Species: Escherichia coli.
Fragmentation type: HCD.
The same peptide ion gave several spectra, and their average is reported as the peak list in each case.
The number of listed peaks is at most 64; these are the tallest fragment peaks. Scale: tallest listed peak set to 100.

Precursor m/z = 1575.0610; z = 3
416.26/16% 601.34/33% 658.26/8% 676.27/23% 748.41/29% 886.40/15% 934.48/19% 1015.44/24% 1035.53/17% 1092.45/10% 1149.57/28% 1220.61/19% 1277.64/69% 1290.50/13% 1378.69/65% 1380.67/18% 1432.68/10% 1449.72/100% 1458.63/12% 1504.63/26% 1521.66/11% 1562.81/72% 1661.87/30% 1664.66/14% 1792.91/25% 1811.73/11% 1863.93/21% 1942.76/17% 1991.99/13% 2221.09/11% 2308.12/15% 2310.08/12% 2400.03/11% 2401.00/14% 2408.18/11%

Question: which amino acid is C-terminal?
R (arginine).

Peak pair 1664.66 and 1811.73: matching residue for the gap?
The separation is 147.07, consistent with phenylalanine (F) at residue mass 147.07.

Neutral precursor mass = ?
Evaluating 3 × (m/z − 1.00728) gives 4722.161 Da.

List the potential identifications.
Q(-17.03)PEHSNPLEC(+57.02)DTLC(+57.02)FM(+15.99)GTTVVSGTAQAMVIATGANTWFGQLAGR
Estimated confidence: very high

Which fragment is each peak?
416.26 (y4) | 601.34 (y6) | 748.41 (y7) | 934.48 (y8) | 1035.53 (y9) | 1149.57 (y10) | 1220.61 (y11) | 1277.64 (y12) | 1378.69 (y13) | 1449.72 (y14) | 1562.81 (y15) | 1661.87 (y16) | 1792.91 (y17) | 1863.93 (y18) | 1991.99 (y19) | 2221.09 (y22) | 2308.12 (y23) | 676.27 (b6) | 886.40 (b8) | 1015.44 (b9) | 1290.50 (b11) | 1504.63 (b13) | 1664.66 (b14) | 1811.73 (b15) | 1432.68 (y14-NH3) | 658.26 (b6-H2O)